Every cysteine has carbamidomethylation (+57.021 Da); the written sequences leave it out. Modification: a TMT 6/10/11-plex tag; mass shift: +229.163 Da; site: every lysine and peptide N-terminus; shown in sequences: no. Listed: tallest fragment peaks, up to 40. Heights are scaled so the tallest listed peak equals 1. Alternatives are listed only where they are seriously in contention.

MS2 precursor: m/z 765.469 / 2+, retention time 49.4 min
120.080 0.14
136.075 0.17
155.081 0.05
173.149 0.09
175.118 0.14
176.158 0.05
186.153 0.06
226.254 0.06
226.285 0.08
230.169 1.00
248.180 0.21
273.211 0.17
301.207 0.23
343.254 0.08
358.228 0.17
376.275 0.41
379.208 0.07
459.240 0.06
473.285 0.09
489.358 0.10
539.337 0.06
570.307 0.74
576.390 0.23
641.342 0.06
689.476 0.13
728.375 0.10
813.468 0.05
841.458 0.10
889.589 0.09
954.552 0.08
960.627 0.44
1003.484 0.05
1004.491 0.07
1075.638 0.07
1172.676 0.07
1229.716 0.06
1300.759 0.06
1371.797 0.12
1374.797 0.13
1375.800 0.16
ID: AGPN[Deamidated]ASIISLK
Certainty: 99%
Modified residues: deamidation on N4
Chemical formula: C63[13C]8H122N14[15N]2O20
Theoretical neutral mass: 1528.9230 Da
Explained intensity: 67%
Precursor neutral mass: 1528.923 Da
Order taken from the database: P3-N4
Ion assignments: 155.081 [int(GP)], 230.169 [tag ion], 273.211 [a_1], 301.207 [b_1], 358.228 [b_2], 376.275 [y_1], 489.358 [y_2], 570.307 [b_4], 576.390 [y_3], 641.342 [b_5], 689.476 [y_4], 728.375 [b_6], 813.468 [a_7], 841.458 [b_7], 889.589 [y_6], 954.552 [b_8], 960.627 [y_7], 1229.716 [y_10]

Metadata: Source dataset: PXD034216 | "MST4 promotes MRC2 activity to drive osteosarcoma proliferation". Derived from Homo sapiens. The proteins had been digested by trypsin. The fragmentation method was HCD, and the measurements were made on Orbitrap Fusion.